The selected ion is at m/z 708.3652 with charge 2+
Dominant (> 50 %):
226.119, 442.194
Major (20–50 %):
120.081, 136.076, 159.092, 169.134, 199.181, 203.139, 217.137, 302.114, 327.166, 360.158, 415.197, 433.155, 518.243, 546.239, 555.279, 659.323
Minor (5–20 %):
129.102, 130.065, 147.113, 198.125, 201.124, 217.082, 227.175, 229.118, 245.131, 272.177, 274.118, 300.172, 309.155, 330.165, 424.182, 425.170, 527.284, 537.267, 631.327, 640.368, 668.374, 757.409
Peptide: IMDWLPQTDLLA
Match probability: 80%
Other contenders: other (prob. 20%)
Neutral mass: 1414.716 Da
Annotation: PQTD internal 442.194, imm W 159.092, MDW internal 433.155, PQTDL internal 555.279, a2 217.137, y2 203.139, b4 546.239, b3 360.158, PQT internal 327.166, DWL internal 415.197, b5 659.323, a4 518.243, b2 245.131, y7 757.409, TDL internal 330.165, PQT-H2O internal 309.155, a5 631.327

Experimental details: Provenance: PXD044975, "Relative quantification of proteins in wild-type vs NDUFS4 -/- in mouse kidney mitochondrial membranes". The sample material stems from Mus musculus. Conditions of this sample: material: kidney mitochondrial membranes; genotype: wild type; health: healthy; time: age 4-5 weeks. Peptides were produced with trypsin as the protease. Which instrument and fragmentation? Q Exactive HF and HCD.